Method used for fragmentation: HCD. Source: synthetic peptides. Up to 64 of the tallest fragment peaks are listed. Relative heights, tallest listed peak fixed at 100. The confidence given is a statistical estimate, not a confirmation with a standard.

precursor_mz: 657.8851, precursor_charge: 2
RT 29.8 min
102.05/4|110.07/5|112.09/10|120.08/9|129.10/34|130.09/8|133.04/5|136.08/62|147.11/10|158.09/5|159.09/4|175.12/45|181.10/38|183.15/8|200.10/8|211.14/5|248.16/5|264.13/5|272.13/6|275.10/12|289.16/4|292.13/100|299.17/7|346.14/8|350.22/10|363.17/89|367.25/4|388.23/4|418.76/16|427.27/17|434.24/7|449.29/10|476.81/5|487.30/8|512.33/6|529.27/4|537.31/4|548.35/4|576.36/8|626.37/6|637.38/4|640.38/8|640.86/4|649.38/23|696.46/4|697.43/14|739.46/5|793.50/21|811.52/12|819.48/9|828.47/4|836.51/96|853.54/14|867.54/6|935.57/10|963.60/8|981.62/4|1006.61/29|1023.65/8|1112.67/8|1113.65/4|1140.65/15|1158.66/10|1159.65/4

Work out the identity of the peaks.
175.12 -> y1, 289.16 -> y2, 388.23 -> y3, 487.30 -> y4, 853.54 -> y7, 427.27 -> y7++, 476.81 -> y8++, 1023.65 -> y9, 512.33 -> y9++, 576.36 -> y10++, 292.13 -> b2, 363.17 -> b3, 828.47 -> b7, 1140.65 -> b10, 158.09 -> y1-NH3, 272.13 -> y2-NH3, 626.37 -> y5-NH3, 739.46 -> y6-NH3, 836.51 -> y7-NH3, 418.76 -> y7-NH3++, 935.57 -> y8-NH3, 1006.61 -> y9-NH3, 275.10 -> b2-NH3, 346.14 -> b3-NH3, 264.13 -> a2, 649.38 -> prec-NH3++, 183.15 -> internal-PL-CO, 200.10 -> internal-QA, 211.14 -> internal-PL, 299.17 -> internal-QAV, 367.25 -> internal-PLR, 112.09 -> R-NH3 immonium, 136.08 -> Y immonium

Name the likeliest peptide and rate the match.
YQAVPLRVVNR
Match confidence: 0.99

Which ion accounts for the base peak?
The ion b2 accounts for m/z 292.13: the first 2 residues (YQ), charge 1+.

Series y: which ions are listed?
y1, y2, y3, y4, y7, y8, y9 and y10.

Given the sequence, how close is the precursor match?
Referenced to the computed m/z of 657.8857, the error is -0.9 ppm.

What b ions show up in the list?
b2, b3, b7 and b10.